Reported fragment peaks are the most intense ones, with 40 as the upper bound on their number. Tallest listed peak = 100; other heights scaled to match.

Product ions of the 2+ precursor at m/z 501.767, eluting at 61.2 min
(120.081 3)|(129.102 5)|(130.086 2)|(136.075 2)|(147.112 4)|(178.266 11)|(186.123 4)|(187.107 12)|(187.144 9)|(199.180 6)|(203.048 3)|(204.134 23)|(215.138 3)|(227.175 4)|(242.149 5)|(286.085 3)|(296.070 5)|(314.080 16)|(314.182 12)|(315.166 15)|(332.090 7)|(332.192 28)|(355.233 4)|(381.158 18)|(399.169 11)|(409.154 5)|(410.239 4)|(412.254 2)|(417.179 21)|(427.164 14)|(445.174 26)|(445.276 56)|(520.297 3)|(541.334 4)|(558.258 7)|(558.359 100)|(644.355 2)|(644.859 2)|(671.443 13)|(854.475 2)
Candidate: C(pyrocam)STILLQGK
How sure: 70%
Annotated peaks:
(120.081 3) <unassigned>|(129.102 5) <y_1-18>|(130.086 2) <y_1-17>|(136.075 2) <unassigned>|(147.112 4) <y_1>|(178.266 11) <unassigned>|(186.123 4) <y_2-18>|(187.107 12) <y_2-17>|(187.144 9) <int TI-28>|(199.180 6) <int IL-28>|(203.048 3) <a_2>|(204.134 23) <y_2>|(215.138 3) <int TI>|(227.175 4) <int IL>|(242.149 5) <int LQ>|(286.085 3) <unassigned>|(296.070 5) <unassigned>|(314.080 16) <b_3-18>|(314.182 12) <y_3-18>|(315.166 15) <y_3-17>|(332.090 7) <b_3>|(332.192 28) <y_3>|(355.233 4) <int LLQ>|(381.158 18) <unassigned>|(399.169 11) <unassigned>|(409.154 5) <unassigned>|(410.239 4) <unassigned>|(412.254 2) <int LLQG>|(417.179 21) <a_4>|(427.164 14) <b_4-18>|(445.174 26) <b_4>|(445.276 56) <y_4>|(520.297 3) <unassigned>|(541.334 4) <y_5-17>|(558.258 7) <b_5>|(558.359 100) <y_5>|(644.355 2) <unassigned>|(644.859 2) <unassigned>|(671.443 13) <y_6>|(854.475 2) <unassigned>

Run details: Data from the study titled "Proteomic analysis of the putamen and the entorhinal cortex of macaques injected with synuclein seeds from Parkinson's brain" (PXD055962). Digestion of the proteins employed trypsin. Spectra from Orbitrap Fusion Lumos, fragmentation method HCD.